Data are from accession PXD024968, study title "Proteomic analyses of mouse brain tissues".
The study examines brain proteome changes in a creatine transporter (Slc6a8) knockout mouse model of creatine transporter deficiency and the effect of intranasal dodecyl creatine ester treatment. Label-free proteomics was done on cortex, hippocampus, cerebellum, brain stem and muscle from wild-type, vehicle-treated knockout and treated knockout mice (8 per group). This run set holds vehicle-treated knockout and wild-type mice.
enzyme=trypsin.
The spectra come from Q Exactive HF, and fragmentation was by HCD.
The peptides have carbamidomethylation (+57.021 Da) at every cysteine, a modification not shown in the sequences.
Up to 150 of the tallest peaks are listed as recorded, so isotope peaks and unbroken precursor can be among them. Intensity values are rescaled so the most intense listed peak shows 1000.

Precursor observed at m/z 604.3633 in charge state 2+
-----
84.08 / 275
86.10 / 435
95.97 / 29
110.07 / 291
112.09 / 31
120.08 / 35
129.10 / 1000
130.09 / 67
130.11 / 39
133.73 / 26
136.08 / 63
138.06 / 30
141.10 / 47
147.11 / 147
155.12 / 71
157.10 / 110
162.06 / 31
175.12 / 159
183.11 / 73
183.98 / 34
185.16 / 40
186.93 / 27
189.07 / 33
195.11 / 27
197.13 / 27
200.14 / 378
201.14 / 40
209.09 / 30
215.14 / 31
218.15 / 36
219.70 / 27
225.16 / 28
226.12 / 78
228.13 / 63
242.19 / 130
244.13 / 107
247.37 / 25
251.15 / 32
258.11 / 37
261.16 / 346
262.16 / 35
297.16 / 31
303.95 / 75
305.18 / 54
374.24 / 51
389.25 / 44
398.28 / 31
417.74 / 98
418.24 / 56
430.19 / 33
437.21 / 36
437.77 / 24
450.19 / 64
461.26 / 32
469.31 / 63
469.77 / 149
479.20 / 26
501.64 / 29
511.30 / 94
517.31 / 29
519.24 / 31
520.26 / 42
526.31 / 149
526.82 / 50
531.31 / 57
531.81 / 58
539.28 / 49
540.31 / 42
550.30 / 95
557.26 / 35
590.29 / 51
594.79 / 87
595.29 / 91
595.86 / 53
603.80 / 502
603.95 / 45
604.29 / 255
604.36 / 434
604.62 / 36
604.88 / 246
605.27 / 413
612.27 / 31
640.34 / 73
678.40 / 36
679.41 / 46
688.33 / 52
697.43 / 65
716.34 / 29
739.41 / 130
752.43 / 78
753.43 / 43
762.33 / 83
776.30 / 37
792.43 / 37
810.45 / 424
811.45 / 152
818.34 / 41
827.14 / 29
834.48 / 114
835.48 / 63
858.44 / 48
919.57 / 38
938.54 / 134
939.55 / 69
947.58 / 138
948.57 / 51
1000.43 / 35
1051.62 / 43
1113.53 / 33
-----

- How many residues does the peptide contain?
  A total of 11 residues.

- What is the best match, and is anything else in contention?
  GVLKAVEHINK
Confidence: 99%

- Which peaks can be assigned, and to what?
  m/z 84.08: imm K-17
m/z 86.10: imm L/I
m/z 110.07: imm H
m/z 129.10: a2
m/z 130.09: y1-17
m/z 130.11: a2 iso1
m/z 147.11: y1
m/z 157.10: b2
m/z 200.14: internal KA
m/z 201.14: internal KA iso1
m/z 228.13: internal IN
m/z 242.19: a3
m/z 244.13: y2-17
m/z 251.15: internal HI
m/z 261.16: y2
m/z 262.16: y2 iso1
m/z 374.24: y3
m/z 398.28: b4
m/z 417.74: b8^2
m/z 418.24: b8^2 iso1
m/z 437.21: internal AVEH
m/z 461.26: y8-17^2
m/z 469.31: b5
m/z 469.77: y8^2
m/z 511.30: y4
m/z 517.31: y9-18^2
m/z 526.31: y9^2
m/z 526.82: y9^2 iso1
m/z 531.31: b10^2
m/z 604.36: prec^2
m/z 640.34: y5
m/z 679.41: b7-18
m/z 697.43: b7
m/z 739.41: y6
m/z 792.43: y7-18
m/z 810.45: y7
m/z 811.45: y7 iso1
m/z 834.48: b8
m/z 835.48: b8 iso1
m/z 919.57: a9
m/z 938.54: y8
m/z 939.55: y8 iso1
m/z 947.58: b9
m/z 948.57: b9 iso1
m/z 1051.62: y9

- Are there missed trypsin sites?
  Total missed: 1 (after K4).

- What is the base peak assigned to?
  m/z 129.10 is labelled a2, which refers to the first 2 residues (GV), charge 1+, minus CO.

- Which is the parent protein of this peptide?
  Beta-enolase (Eno3, P21550), residues 61 to 71.